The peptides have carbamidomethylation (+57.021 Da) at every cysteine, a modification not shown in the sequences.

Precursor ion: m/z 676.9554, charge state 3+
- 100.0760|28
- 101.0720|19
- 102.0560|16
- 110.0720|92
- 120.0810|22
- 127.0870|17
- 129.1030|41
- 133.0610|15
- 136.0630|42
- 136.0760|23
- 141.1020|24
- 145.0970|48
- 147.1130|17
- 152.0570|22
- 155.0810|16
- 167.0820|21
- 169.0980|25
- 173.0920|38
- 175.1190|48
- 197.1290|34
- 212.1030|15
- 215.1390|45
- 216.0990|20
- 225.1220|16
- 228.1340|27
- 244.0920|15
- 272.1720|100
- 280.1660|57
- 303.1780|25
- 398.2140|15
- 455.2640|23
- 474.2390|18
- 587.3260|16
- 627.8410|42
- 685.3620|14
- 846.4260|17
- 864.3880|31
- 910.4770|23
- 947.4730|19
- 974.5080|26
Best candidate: VAEPS[+79.9663]KMFS[+79.9663]PPPMEPPK
Posterior probability: 0.40
Not ruled out: other (confidence 0.60)
Measured neutral mass: 2027.844 Da
Ions assigned: 147.1130 y1 | 398.2140 y7^2 | 129.1030 y1-H2O | 102.0560 immonium E | 120.0810 immonium F

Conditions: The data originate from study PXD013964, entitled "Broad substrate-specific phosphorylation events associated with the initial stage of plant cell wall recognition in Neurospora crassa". The origin of the sample is Neurospora crassa. Experimental condition: strain: FGSC 2489; genotype: wild type; medium: Vogel's salts, pre-grown on 2% sucrose; treatment: glucomannodextrins; dose: 2 mM; time: 2 minute; extract: IMAC phosphopeptide enrichment. The digesting enzyme was trypsin. Recorded on Q Exactive.